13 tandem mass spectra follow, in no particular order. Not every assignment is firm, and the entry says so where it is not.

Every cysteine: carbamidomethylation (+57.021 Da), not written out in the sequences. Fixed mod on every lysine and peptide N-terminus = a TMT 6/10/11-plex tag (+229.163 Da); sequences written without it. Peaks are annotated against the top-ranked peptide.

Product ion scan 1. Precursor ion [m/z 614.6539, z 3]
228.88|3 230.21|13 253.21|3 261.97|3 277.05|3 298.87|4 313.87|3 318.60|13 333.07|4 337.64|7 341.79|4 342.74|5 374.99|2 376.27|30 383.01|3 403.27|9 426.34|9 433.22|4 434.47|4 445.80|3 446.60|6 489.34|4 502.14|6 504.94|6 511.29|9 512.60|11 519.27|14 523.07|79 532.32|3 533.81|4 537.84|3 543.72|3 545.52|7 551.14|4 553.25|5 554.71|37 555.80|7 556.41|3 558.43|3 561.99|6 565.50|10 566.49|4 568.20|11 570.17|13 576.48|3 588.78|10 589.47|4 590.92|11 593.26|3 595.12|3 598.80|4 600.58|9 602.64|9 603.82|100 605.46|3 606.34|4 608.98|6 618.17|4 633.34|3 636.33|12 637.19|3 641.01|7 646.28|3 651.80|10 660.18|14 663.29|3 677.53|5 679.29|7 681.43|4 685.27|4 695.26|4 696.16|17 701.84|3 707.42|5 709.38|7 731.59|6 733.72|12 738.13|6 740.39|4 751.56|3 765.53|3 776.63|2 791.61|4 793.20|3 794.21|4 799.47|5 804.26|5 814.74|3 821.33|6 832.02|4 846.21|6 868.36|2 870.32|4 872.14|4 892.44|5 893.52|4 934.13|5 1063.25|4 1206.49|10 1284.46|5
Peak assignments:
* 376.27 = y1+ +K
* 523.07 = y2+ +M(+15.99)
* 636.33 = y3+ +L
* 318.60 = y3++
* 707.42 = y4+ +A
* 821.33 = y5+ +N
* 793.20 = b5+
* 892.44 = b6+ +V
* 511.29 = b7++ +E
* 568.20 = b8++ +N
* 1206.49 = b9+ +A
* 603.82 = b9++
* 660.18 = b10++ +L
* 733.72 = b11++ +M(+15.99)
* 646.28 = b4-H2O+
* 695.26 = b5-H3PO4+
* 519.27 = b8-H3PO4++
* 554.71 = b9-H3PO4++
* 651.80 = b10-H2O++ or b10-NH3++
* 637.19 = y3+ iso1
* 893.52 = b6+ iso1
Best hit: IGPS(+79.97)EVENALM(+15.99)K [very high, 99%]
Molecular formula: C71[13C]8H135N16[15N]2O27PS
Organism: Homo sapiens
Stretches of unproven order: I1-E5

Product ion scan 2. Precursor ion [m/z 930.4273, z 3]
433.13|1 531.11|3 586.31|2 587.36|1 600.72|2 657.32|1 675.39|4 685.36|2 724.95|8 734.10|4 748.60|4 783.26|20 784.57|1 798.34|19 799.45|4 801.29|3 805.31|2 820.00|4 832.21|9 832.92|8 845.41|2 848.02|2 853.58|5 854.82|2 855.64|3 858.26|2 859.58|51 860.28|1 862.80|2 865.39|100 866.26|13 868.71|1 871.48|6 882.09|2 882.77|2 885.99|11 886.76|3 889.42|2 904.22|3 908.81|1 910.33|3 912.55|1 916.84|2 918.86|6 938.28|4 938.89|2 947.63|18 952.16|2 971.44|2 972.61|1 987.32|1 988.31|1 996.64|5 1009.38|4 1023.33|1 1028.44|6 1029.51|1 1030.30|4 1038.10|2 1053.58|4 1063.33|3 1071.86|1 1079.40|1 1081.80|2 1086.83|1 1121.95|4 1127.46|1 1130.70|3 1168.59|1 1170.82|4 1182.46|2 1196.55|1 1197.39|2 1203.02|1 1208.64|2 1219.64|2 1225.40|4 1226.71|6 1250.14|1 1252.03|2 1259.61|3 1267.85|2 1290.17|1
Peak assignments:
* 675.39 = y7+
* 971.44 = y9+ +S(+79.97)E
* 1028.44 = y10+ +G
* 996.64 = y19++
* 586.31 = b4+
* 798.34 = b6+ +PD
* 748.60 = b13++
* 820.00 = y16-H3PO4++
* 947.63 = y19-H3PO4++
* 1130.70 = b21-H3PO4++
* 783.26 = y14++ or b14-H3PO4++
* 832.21 = b14++ or b15-H3PO4++
* 587.36 = b4+ iso1
* 799.45 = b6+ iso1
* 972.61 = y9+ iso1
Best hit: VGLSPDSPAGDRNS(+79.97)VGS(+79.97)EGSVGSIR [low, 60%]; or VGLSPDSPAGDRNS(+79.97)VGSEGS(+79.97)VGSIR [very low, 30%]; or VGLSPDSPAGDRNS(+79.97)VGSEGSVGS(+79.97)IR [very low, 10%]
Localization is not certain.
Organism: Homo sapiens

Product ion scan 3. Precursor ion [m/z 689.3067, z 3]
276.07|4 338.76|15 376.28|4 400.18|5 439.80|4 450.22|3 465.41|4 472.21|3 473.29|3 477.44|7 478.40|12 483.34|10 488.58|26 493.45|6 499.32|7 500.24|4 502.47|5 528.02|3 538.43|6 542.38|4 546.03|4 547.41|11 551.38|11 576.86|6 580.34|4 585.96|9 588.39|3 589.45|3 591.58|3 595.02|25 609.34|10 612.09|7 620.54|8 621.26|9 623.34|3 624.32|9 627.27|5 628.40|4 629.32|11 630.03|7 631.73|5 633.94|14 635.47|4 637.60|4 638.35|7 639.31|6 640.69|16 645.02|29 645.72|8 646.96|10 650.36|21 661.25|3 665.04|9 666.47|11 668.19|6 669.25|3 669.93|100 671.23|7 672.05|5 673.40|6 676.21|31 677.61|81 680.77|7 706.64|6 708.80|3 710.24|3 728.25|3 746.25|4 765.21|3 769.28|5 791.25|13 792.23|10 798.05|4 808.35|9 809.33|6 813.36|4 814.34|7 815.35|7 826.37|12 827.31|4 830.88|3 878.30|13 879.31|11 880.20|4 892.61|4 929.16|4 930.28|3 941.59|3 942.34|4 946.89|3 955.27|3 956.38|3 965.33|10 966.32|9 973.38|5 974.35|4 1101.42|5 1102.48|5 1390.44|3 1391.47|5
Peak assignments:
* 450.22 = y3+ +QM(+15.99)R
* 676.21 = y5+ +PE
* 338.76 = y5++
* 791.25 = y6+ +D
* 878.30 = y7+ +S
* 439.80 = y7++
* 965.33 = y8+ +S
* 483.34 = y8++
* 547.41 = y9++ +Q
* 621.26 = y10++ +F
* 671.23 = y11++ +T
* 826.37 = b5+
* 973.38 = b6+ +F
* 1101.42 = b7+ +Q
* 551.38 = b7++
* 627.27 = b4-H3PO4+
* 808.35 = b5-H2O+
* 585.96 = b8-H2O++
* 629.32 = b9-H2O++
* 646.96 = b10-H3PO4++
* 827.31 = b5+ iso1
Best hit: QS(+79.97)SLTFQSSDPEQM(+15.99)R [low, 45%]; or QSS(+79.97)LTFQSSDPEQM(+15.99)R [low, 40%]; or QSSLT(+79.97)FQSSDPEQM(+15.99)R [very low, 15%]
Localization is not certain.
Organism: Homo sapiens

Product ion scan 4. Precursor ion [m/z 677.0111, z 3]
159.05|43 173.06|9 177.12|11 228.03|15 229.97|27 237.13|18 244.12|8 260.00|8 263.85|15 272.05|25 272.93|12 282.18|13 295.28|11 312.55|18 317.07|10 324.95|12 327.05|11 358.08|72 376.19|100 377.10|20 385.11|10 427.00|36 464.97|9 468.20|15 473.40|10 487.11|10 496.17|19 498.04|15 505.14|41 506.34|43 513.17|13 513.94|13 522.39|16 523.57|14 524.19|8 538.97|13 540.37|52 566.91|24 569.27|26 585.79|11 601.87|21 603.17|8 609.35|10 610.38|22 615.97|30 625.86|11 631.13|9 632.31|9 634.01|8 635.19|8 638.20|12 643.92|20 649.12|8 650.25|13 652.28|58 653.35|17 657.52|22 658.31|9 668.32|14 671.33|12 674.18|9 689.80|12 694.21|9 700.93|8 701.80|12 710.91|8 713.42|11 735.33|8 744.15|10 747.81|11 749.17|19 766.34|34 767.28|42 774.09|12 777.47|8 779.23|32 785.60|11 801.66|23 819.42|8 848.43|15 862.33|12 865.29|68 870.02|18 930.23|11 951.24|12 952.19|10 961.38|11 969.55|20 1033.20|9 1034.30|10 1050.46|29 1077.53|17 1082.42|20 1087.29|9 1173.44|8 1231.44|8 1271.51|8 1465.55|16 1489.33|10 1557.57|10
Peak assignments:
* 376.19 = y1+ +K
* 505.14 = y2+ +E
* 652.28 = y3+ +F
* 766.34 = y4+ +N
* 358.08 = b1+ +Q
* 638.20 = b3+ +S(+79.97)I
* 865.29 = b5+ +IN
* 1077.53 = b7+ +PD
* 632.31 = b8++ +W
* 244.12 = y2-H2O++
* 540.37 = b3-H3PO4+
* 767.28 = b5-H3PO4+
* 159.05 = immonium W
* 377.10 = y1+ iso1
Best hit: QS(+79.97)IINPDWNFEK [very high, 99%]
Molecular formula: C84[13C]8H140N19[15N]2O28P
Organism: Homo sapiens
Stretches of unproven order: S2-I3, I4-N5, P6-D7

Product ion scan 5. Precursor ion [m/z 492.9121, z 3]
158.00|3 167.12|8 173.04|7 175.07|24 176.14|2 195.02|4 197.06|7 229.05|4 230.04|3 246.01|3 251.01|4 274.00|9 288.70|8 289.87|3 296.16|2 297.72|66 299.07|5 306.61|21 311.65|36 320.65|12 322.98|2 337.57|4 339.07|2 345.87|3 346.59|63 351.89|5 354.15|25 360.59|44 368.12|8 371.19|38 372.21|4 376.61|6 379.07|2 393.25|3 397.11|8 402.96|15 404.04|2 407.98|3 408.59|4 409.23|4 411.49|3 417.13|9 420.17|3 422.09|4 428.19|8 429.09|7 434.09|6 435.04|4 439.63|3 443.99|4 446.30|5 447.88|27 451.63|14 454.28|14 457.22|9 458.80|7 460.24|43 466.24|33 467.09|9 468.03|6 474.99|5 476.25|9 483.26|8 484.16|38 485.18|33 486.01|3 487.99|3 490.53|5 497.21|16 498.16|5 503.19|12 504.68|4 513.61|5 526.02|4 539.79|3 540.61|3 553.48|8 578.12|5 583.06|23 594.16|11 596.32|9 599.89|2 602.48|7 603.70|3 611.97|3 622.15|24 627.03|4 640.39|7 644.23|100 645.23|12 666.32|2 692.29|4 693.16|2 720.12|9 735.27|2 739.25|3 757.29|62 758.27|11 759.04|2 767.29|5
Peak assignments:
* 175.07 = y1+ +R
* 274.00 = y2+ +V
* 371.19 = y3+ +P
* 484.16 = y4+ +L
* 644.23 = y5+ +C
* 757.29 = y6+ +L
* 447.88 = y7++ +H
* 476.25 = y8++ +G
* 397.11 = b1+ +S(+79.97)
* 526.02 = b2+ +E
* 583.06 = b3+ +G
* 720.12 = b4+ +H
* 360.59 = b4++
* 417.13 = b5++ +L
* 497.21 = b6++ +C
* 354.15 = y3-NH3+
* 466.24 = y4-H2O+
* 428.19 = b2-H3PO4+
* 622.15 = b4-H3PO4+
* 311.65 = b4-H3PO4++
* 735.27 = b5-H3PO4+
* 368.12 = b5-H3PO4++
* 504.68 = b7-H3PO4++
* 553.48 = b8-H3PO4++ or b7++
* 460.24 = parent-H3PO4+++
* 372.21 = y3+ iso1
* 467.09 = y4-H2O+ iso1
* 645.23 = y5+ iso1
* 758.27 = y6+ iso1
Best hit: S(+79.97)EGHLCLPVR [very high, 99%]
Molecular formula: C57[13C]4H103N17[15N]O20PS
Organism: Homo sapiens
Stretches of unproven order: none

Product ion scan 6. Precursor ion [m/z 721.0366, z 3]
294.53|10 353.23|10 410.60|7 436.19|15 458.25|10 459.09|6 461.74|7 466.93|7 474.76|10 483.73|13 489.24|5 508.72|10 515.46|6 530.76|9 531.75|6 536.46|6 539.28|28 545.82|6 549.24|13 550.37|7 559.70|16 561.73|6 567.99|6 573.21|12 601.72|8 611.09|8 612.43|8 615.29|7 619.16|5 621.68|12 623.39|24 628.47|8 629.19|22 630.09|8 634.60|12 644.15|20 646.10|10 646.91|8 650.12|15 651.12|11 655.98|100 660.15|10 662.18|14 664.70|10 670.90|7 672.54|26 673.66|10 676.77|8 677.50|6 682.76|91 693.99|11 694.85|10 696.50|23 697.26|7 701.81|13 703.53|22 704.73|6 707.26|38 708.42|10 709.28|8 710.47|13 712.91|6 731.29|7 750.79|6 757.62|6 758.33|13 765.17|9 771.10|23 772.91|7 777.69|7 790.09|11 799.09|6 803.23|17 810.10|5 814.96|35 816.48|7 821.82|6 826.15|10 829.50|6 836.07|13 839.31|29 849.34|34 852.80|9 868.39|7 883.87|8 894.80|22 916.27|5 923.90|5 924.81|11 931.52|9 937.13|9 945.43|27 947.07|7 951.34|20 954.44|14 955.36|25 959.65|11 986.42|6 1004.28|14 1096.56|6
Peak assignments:
* 458.25 = y4+
* 986.42 = y9+
* 849.34 = y15-H3PO4++
* 436.19 = b2-H3PO4+
* 353.23 = b4-H3PO4++
* 474.76 = b6-H3PO4++
* 539.28 = b7-H3PO4++
* 567.99 = b8-H3PO4++
* 682.76 = b10-H3PO4++
* 549.24 = b3-H3PO4+ or y10-H2O++
Best hit: HS(+79.97)LRNEEGTELQAIVR [high, 95%]
Molecular formula: C85[13C]4H151N27[15N]O32P
Organism: Homo sapiens
Stretches of unproven order: H1-E7, G8-Q12, A13-R16

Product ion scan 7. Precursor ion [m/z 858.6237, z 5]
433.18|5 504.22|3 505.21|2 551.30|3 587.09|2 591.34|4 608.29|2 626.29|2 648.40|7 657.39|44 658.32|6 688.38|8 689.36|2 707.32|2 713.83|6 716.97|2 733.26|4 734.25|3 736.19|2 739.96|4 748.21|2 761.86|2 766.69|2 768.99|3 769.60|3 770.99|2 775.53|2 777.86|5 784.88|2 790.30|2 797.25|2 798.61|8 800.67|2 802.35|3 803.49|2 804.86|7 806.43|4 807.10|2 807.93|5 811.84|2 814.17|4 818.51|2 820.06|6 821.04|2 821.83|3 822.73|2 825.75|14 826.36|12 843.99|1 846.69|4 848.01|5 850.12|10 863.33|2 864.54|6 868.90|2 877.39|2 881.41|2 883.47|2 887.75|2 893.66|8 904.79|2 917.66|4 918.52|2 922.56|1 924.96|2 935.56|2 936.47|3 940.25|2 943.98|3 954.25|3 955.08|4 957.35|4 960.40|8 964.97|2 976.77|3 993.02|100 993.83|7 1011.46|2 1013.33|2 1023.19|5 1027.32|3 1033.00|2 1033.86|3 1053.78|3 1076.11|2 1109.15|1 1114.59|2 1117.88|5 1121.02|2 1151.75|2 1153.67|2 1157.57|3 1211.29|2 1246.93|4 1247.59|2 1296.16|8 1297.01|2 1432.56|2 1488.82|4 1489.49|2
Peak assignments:
* 433.18 = y2+ +GK
* 504.22 = y3+ +A
* 591.34 = y4+ +S
* 688.38 = y5+ +P
* 802.35 = y6+ +N
* 657.39 = y11++
* 736.19 = b4+
* 1296.16 = b19++
* 850.12 = y15++ or b5+
* 689.36 = y5+ iso1
Best hit: YTLENKEEGSLS(+79.97)DTEADAVSGQLPDPTTNPSAGK [low, 40%]; or YTLENKEEGS(+79.97)LSDTEADAVSGQLPDPTTNPSAGK [very low, 35%]; or YTLENKEEGSLSDT(+79.97)EADAVSGQLPDPTTNPSAGK [very low, 10%]
Localization is not certain.
Organism: Homo sapiens

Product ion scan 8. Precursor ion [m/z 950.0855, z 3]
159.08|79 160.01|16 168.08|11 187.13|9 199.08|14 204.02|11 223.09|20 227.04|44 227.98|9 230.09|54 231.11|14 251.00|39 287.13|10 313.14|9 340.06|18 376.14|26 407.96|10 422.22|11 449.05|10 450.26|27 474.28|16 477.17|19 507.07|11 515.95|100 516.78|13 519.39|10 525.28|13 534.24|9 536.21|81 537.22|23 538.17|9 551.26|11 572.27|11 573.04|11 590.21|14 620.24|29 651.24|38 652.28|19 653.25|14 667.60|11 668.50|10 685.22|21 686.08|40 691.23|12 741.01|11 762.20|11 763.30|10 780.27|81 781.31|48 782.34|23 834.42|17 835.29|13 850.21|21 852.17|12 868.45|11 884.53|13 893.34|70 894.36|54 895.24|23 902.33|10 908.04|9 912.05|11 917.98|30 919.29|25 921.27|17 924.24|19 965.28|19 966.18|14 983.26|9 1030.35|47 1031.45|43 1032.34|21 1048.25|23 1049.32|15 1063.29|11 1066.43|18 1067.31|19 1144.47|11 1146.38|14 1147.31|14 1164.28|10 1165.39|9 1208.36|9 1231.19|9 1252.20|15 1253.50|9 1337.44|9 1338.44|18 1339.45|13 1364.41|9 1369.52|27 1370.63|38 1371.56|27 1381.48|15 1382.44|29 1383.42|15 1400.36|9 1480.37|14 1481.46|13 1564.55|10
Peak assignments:
* 376.14 = y1+ +K
* 536.21 = y2+ +C
* 651.24 = y3+ +D
* 780.27 = y4+ +E
* 893.34 = y5+ +L
* 1030.35 = y6+ +H
* 515.95 = y6++
* 572.27 = y7++ +I
* 1369.52 = y9+ +PE
* 685.22 = y9++
* 287.13 = b1+ +G
* 450.26 = b2+ +Y
* 551.26 = b3+ +T
* 1063.29 = b7+
* 1164.28 = b8+ +T
* 620.24 = b4-H3PO4+
* 850.21 = b6-H3PO4+
* 965.28 = b7-H3PO4+
* 1381.48 = b10-H3PO4+
* 691.23 = b10-H3PO4++
* 422.22 = a2+
* 1066.43 = b8-H3PO4+ or y15++
* 159.08 = immonium W
* 537.22 = y2+ iso1
* 652.28 = y3+ iso1
* 781.31 = y4+ iso1
* 966.18 = b7-H3PO4+ iso1
* 1165.39 = b8+ iso1
Best hit: GYTS(+79.97)DDDTWEPEIHLEDCK [moderate, 80%]; or GYTSDDDT(+79.97)WEPEIHLEDCK [very low, 15%]
Localization is not certain.
Organism: Homo sapiens

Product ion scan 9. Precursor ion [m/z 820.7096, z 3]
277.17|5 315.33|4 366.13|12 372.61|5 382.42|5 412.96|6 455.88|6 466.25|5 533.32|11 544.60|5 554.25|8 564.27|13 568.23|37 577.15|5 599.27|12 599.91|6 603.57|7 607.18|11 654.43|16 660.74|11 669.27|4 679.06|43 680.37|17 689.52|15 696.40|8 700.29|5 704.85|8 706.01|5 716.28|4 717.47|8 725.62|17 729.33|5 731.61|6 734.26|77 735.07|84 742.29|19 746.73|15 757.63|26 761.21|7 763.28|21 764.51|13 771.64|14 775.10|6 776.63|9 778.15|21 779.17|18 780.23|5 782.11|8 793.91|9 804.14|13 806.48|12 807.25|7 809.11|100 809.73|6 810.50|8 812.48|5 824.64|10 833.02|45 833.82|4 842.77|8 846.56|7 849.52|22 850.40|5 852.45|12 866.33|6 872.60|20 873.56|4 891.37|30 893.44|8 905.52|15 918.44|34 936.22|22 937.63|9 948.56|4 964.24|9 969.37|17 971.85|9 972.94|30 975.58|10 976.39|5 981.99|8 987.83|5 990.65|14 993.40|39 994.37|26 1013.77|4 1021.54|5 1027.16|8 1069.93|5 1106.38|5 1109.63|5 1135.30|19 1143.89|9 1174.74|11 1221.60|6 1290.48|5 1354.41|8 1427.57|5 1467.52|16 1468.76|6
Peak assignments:
* 564.27 = y4+
* 679.06 = y5+ +D
* 778.15 = y6+ +V
* 936.22 = y8+ +SA
* 993.40 = y9+ +G
* 1106.38 = y10+ +L
* 654.43 = y12++ +SN
* 689.52 = y13++ +A
* 809.11 = b5+
* 866.33 = b6+ +G
* 1354.41 = b11+
* 1467.52 = b12+ +L
* 734.26 = b12++
* 806.48 = b14++ +GS
* 891.37 = b16++ +AV
* 1069.93 = b19++ +DEL
* 1143.89 = b20++ +M(+15.99)
* 761.21 = y6-NH3+
* 1135.30 = b9-H2O+
* 757.63 = b14-H3PO4++
* 833.02 = b15-H2O++
* 842.77 = b16-H3PO4++
* 964.24 = b18-H3PO4++
* 994.37 = y9+ iso1
Best hit: SS(+79.97)DPLGDTASNLGSAVDELM(+15.99)R [low, 50%]; or SSDPLGDT(+79.97)ASNLGSAVDELM(+15.99)R [very low, 20%]; or S(+79.97)SDPLGDTASNLGSAVDELM(+15.99)R [very low, 20%]
Localization is not certain.
Organism: Homo sapiens

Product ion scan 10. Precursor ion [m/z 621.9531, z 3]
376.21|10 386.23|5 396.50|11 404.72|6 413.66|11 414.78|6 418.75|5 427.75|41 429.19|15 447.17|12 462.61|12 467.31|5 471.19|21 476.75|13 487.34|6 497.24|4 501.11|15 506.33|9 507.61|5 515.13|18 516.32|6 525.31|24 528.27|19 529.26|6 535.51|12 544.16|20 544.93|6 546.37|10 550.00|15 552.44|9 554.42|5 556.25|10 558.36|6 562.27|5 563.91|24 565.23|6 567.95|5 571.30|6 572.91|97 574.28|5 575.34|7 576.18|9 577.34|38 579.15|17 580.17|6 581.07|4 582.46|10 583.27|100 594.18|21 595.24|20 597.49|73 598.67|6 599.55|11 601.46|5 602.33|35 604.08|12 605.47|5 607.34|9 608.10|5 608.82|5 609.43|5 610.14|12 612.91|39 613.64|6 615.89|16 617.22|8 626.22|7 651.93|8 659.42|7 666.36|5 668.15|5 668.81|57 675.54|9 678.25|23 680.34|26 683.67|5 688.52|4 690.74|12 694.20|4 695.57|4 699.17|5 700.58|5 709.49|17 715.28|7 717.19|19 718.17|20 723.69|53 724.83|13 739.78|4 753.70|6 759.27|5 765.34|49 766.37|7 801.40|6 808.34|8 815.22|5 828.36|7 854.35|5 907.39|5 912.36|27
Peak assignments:
* 678.25 = y5+
* 765.34 = y6+ +S
* 912.36 = y7+ +F
* 525.31 = y8++ +H
* 583.27 = y9++ +D
* 815.22 = b5+
* 476.75 = b6++ +H
* 602.33 = b4-H3PO4+
* 717.19 = b5-H3PO4+
* 854.35 = b6-H3PO4+
* 427.75 = b6-H3PO4++
* 501.11 = b7-H3PO4++
* 626.22 = b9-H3PO4++
* 739.78 = b11-H3PO4++
* 376.21 = a2+
* 515.13 = y4+ or b3-H2O+
* 766.37 = y6+ iso1
Best hit: SSES(+79.97)DHFSYVQLR [low, 45%]; or S(+79.97)SESDHFSYVQLR [very low, 30%]; or SS(+79.97)ESDHFSYVQLR [very low, 20%]
Localization is not certain.
Organism: Homo sapiens

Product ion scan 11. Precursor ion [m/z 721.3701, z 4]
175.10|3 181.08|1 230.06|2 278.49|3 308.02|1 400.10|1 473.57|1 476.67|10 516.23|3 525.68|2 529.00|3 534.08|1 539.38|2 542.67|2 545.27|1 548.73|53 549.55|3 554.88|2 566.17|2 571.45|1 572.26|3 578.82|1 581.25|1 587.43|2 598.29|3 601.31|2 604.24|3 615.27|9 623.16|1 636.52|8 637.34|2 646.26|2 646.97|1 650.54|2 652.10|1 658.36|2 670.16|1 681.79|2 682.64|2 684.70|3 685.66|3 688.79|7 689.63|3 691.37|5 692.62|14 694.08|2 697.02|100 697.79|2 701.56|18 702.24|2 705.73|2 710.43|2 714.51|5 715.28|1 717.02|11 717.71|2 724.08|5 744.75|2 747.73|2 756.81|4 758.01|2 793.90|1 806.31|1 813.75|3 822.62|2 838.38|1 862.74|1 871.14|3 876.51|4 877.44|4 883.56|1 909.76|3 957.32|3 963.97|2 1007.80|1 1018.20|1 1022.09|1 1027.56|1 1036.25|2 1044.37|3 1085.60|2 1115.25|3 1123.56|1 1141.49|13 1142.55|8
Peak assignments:
* 175.10 = y1+ +R
* 615.27 = y5+
* 957.32 = y9+
* 1044.37 = y10+ +S
* 1141.49 = y11+ +P
* 598.29 = y5-NH3+
* 539.38 = b3-NH3+
* 548.73 = b13-H3PO4+++
* 1085.60 = b19-H3PO4++
* 697.02 = parent-H3PO4++++
* 717.02 = parent-H2O++++
* 1142.55 = y11+ iso1
Best hit: VARPTSSEVDRFS(+79.97)PSGSVVPLTER [high, 95%]
Molecular formula: C118[13C]4H202N34[15N]O43P
Organism: Homo sapiens
Stretches of unproven order: V1-S13, G16-V19, P20-E23

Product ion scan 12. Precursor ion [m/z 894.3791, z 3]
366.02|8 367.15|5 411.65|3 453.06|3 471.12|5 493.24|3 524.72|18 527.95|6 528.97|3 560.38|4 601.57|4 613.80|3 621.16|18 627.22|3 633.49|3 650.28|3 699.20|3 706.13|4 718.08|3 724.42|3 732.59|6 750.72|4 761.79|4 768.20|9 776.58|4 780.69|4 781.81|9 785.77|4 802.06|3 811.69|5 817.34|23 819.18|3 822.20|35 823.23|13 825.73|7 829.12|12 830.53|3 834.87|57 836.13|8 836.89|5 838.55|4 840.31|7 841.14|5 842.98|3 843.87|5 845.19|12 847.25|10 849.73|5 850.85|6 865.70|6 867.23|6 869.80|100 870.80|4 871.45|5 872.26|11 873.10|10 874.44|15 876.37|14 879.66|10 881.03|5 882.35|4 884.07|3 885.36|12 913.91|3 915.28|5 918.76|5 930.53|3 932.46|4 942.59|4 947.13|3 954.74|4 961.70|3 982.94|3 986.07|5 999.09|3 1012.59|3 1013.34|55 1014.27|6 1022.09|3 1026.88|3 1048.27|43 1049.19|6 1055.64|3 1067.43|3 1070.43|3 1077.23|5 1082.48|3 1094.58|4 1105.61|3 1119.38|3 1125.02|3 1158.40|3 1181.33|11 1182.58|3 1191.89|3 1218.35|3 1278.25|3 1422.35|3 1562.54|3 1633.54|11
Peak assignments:
* 471.12 = y5+
* 822.20 = y8+ +PSS(+79.97)
* 1048.27 = y10+ +PE
* 524.72 = y10++
* 1119.38 = y11+ +A
* 750.72 = y14++ +SM(+15.99)F
* 834.87 = y16++ +PA
* 650.28 = b4+
* 1013.34 = b7+ +S(+79.97)PV
* 1181.33 = b9+ +PA
* 1562.54 = b12+ +SM(+15.99)F
* 781.81 = b12++
* 1633.54 = b13+ +A
* 865.70 = b14++ +P
* 1218.35 = b21++
* 621.16 = y6-NH3+
* 627.22 = y7-H3PO4+
* 785.77 = y16-H3PO4++
* 915.28 = b7-H3PO4+
* 768.20 = b13-H3PO4++
* 823.23 = y8+ iso1
* 1014.27 = b7+ iso1
* 1049.19 = y10+ iso1
Best hit: SAM(+15.99)DS(+79.97)PVPASM(+15.99)FAPEPSS(+79.97)PGAAR [high, 85%]; or SAM(+15.99)DS(+79.97)PVPASM(+15.99)FAPEPS(+79.97)SPGAAR [very low, 10%]
Localization is not certain.
Molecular formula: C104[13C]4H172N27[15N]O43P2S2
Organism: Homo sapiens
Stretches of unproven order: S1-D4, S5-V7, P8-A9, S10-F12, P16-S18, P19-A21, A22-R23

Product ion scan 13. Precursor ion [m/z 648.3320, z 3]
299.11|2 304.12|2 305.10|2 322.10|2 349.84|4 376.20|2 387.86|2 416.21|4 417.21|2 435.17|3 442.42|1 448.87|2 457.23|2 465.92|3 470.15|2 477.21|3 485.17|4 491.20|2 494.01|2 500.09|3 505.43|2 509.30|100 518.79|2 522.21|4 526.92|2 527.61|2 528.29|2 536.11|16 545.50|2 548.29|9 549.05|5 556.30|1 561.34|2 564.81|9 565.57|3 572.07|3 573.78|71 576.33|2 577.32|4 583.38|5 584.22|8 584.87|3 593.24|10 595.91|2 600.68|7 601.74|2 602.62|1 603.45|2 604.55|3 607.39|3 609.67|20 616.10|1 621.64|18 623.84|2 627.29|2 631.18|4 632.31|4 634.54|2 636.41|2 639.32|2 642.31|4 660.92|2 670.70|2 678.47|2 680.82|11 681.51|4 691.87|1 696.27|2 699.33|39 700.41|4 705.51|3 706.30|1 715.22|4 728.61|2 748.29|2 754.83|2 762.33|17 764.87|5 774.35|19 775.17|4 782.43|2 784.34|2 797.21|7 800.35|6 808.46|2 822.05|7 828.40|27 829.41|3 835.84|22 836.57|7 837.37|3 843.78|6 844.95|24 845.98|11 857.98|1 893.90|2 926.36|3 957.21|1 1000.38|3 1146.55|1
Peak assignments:
* 435.17 = y3+ +IFR
* 548.29 = y4+ +L
* 774.35 = y6+ +PE
* 509.30 = y8++ +SR
* 573.78 = y9++ +E
* 680.82 = y11++ +VD
* 416.21 = b2+ +SV
* 797.21 = b5+ +S(+79.97)VD
* 926.36 = b6+ +E
* 564.81 = y9-H2O++
* 485.17 = b3-H3PO4+
* 584.22 = b4-H3PO4+
* 699.33 = b5-H3PO4+
* 828.40 = b6-H3PO4+
* 536.11 = b8-H3PO4++
* 584.87 = b9-H3PO4++
* 762.33 = b12-H3PO4++
* 835.84 = b13-H3PO4++
* 700.41 = b5-H3PO4+ iso1
* 775.17 = y6+ iso1
* 829.41 = b6-H3PO4+ iso1
Best hit: SVS(+79.97)VDESRPELIFR [high, 95%]
Molecular formula: C79[13C]4H137N21[15N]O29P
Organism: Homo sapiens
Stretches of unproven order: S1-V2, V4-D5, S7-R8, P9-E10, I12-R14

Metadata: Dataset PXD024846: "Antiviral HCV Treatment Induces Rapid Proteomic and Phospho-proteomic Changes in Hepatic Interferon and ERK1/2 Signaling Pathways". The origin of the sample is Homo sapiens. Mass spectrometer used: Orbitrap Fusion. MS2 resolution: low (0.5 m/z tolerance).